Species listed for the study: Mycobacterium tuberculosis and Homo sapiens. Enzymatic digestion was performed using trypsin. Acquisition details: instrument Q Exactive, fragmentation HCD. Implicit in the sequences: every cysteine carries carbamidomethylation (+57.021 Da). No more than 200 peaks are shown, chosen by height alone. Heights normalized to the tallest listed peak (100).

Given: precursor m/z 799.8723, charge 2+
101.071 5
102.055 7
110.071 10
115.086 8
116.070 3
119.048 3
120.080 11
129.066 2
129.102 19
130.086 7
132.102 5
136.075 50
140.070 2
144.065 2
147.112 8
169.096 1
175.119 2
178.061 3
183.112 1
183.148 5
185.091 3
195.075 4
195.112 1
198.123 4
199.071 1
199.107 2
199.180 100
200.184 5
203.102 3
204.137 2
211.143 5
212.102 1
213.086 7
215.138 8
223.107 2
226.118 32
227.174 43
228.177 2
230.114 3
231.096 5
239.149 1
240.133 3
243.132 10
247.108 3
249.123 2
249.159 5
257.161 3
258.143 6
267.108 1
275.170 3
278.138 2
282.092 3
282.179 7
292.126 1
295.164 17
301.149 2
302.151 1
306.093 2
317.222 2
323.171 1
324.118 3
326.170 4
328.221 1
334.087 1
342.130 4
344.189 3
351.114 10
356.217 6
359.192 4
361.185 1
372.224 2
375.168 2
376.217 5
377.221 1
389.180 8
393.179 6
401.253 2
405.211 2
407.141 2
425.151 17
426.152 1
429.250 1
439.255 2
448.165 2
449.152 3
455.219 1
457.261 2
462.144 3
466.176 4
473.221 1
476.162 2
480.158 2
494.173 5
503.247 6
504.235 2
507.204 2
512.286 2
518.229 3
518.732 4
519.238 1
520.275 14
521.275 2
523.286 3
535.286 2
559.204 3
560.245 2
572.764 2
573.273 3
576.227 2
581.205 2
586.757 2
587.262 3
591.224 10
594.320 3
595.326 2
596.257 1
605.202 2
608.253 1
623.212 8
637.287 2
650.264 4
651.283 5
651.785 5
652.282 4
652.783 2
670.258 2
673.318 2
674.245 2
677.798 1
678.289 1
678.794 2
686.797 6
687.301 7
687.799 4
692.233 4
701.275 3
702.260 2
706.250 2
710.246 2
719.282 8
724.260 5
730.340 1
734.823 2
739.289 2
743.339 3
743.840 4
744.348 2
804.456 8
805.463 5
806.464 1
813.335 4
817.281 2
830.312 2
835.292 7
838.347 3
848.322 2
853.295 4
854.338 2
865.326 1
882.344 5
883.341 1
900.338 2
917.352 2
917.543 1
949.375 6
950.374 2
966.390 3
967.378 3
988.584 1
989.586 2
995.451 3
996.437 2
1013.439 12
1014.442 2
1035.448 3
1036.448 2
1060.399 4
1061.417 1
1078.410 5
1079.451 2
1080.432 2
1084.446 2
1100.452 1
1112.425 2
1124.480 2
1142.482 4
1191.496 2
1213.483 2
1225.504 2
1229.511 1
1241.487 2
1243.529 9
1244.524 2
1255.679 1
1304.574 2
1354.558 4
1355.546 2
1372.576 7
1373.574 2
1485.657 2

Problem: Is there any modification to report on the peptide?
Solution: The answer is yes: oxidation on M4.

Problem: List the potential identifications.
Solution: {"LLEM[Oxidation]TFECQNLGK": 0.90}

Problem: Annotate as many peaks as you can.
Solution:
147.112,y1
204.137,y2
317.222,y3
995.451,y8
1243.529,y10
1372.576,y11
686.797,y11++
1485.657,y12
743.339,y12++
227.174,b2
356.217,b3
503.247,b4
129.102,y1-H2O
130.086,y1-NH3
1354.558,y11-H2O
677.798,y11-H2O++
678.289,y11-NH3++
734.823,y12-NH3++
439.255,b4-CH4SO
199.180,a2
328.221,a3
101.071,immonium Q
102.055,immonium E
120.080,immonium F
200.184,a2 isotope
228.177,b2 isotope
678.794,y11-NH3++ isotope
687.301,y11++ isotope
687.799,y11++ 2nd isotope
743.840,y12++ isotope
744.348,y12++ 2nd isotope
1244.524,y10 isotope
1373.574,y11 isotope

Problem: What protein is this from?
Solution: DENN domain-containing protein 5B (DENND5B, Q6ZUT9, Homo sapiens), residues 977 to 989.